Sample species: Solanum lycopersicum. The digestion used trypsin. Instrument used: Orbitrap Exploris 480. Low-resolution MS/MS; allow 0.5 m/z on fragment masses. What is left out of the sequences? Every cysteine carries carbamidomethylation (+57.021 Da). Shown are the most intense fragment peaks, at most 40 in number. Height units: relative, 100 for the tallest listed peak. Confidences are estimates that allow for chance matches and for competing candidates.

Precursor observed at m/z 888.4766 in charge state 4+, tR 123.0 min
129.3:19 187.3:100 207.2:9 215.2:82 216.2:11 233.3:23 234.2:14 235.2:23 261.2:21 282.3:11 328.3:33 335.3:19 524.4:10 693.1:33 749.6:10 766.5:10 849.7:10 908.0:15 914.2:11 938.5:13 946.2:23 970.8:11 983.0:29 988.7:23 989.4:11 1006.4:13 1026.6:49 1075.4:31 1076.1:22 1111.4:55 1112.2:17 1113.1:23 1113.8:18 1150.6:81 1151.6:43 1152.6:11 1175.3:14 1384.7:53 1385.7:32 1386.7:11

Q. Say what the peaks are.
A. 187.3 a2 | 215.2 b2 | 234.2 y2 | 328.3 b3 | 335.3 y3 | 693.1 y13^2+ | 749.6 y14^2+ | 766.5 y7 | 849.7 y16^2+ | 914.2 y17^2+ | 938.5 y9 | 946.2 y27^3+ | 970.8 y18^2+ | 988.7 y28^3+ | 1006.4 y19^2+ | 1026.6 y29^3+ | 1075.4 y30^3+ or b20-H2O^2+ | 1111.4 y21^2+ | 1113.1 y31^3+ | 1150.6 y11 | 1151.6 y11 M+1 | 1175.3 y22^2+ | 1384.7 y13 | 1385.7 y13 M+1

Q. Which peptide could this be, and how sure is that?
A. TLLFLQDNGSLKPLAIELSLPHPDGDQFGVTSK [high, 99%]

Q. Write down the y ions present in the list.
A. y2, y3, y7, y9, y11, y13, y14, y16, y17, y18, y19, y21, y22, y27, y28, y29 and y31.